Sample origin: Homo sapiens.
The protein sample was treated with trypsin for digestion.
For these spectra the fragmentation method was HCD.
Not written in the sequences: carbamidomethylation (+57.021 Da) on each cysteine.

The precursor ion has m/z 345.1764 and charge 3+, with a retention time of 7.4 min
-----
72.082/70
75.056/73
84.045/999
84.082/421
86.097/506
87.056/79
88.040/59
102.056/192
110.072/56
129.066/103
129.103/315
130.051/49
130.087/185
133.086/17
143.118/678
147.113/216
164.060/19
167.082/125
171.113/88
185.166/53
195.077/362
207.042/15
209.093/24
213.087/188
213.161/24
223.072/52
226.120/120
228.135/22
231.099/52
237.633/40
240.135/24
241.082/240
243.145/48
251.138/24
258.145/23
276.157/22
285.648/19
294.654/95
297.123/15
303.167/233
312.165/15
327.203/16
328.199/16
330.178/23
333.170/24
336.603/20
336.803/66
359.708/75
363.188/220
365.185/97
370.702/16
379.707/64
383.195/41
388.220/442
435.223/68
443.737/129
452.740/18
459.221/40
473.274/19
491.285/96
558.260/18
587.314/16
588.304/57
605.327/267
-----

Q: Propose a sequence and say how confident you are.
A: EEGINKSEK (0.99)

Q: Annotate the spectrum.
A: 84.045 is imm E-H2O | 143.118 is int. GI-CO | 86.097 is imm L/I | 388.220 is y7++ | 84.082 is imm K-NH3 | 129.103 is y1-H2O | 605.327 is y5 | 241.082 is b2-H2O | 303.167 is y5++ | 363.188 is y3 | 147.113 is y1 | 102.056 is a1 | 130.087 is y1-NH3 | 443.737 is y8-H2O++ | 491.285 is y4 | 294.654 is y5-NH3++ | 171.113 is int. GI | 87.056 is imm N | 359.708 is y6++ | 379.707 is y7-NH3++ | 588.304 is y5-NH3 | 231.099 is a2 | 243.145 is int. NK | 237.633 is y4-NH3++ | 459.221 is int. NKSE | 258.145 is y2-H2O | 330.178 is int. NKS | 228.135 is int. IN | 276.157 is y2 | 473.274 is y4-H2O | 452.740 is y8++ | 587.314 is y5-H2O | 312.165 is int. NKS-H2O

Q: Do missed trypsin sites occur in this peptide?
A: Cleavage was missed after K6, for a total of 1.

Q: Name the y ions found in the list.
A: y1, y2, y3, y4, y5, y6, y7 and y8.

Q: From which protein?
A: Poly [ADP-ribose] polymerase 1 (PARP1, P09874), residues 513 to 521.

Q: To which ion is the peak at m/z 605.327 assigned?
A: The ion y5 accounts for m/z 605.327: the last 5 residues (NKSEK), charge 1+.